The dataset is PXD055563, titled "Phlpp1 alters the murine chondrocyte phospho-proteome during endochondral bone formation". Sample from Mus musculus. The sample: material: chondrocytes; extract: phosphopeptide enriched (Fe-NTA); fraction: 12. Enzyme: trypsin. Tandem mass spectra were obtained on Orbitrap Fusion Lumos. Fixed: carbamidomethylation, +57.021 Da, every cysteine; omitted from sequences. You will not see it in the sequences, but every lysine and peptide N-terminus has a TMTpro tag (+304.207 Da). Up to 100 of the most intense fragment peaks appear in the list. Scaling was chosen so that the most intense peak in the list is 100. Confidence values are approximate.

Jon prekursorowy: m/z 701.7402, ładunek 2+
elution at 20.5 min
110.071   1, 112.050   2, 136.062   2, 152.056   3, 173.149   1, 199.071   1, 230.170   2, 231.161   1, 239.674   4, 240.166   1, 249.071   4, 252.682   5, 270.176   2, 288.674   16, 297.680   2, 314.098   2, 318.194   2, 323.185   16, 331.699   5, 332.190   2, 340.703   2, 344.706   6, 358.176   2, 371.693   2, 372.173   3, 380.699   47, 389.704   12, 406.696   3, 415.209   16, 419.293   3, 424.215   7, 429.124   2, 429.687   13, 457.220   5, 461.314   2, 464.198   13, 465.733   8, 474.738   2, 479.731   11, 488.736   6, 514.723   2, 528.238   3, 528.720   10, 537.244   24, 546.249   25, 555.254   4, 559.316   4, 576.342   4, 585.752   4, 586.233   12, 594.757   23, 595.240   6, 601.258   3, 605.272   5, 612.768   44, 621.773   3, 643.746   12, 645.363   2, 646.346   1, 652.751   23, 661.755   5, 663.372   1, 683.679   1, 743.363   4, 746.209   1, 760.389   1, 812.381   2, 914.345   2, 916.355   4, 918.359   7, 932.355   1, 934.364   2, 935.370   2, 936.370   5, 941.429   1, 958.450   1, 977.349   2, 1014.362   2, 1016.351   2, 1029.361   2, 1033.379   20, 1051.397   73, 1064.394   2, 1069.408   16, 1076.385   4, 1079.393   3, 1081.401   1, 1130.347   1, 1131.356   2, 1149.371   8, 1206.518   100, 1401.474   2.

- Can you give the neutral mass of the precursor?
  1401.466 Da, found by subtracting 1.00728 from the m/z and multiplying the difference by 2.

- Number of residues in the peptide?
  Length: 8 residues.

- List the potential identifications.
  RDS(+79.97)DS(+79.97)EDD
Certainty: 99%

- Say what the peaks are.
  249.071 -> y2, 461.314 -> b1, 576.342 -> b2, 429.687 -> b4^2, 559.316 -> b2-NH3, 645.363 -> b3-H3PO4, 760.389 -> b4-H3PO4, 380.699 -> b4-H3PO4^2, 464.198 -> b5-H3PO4^2, 528.720 -> b6-H3PO4^2, 586.233 -> b7-H3PO4^2, 652.751 -> parent-H3PO4^2

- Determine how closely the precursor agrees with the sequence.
  With a calculated m/z of 701.7402, the error comes to 0.0 ppm.

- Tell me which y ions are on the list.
  y2.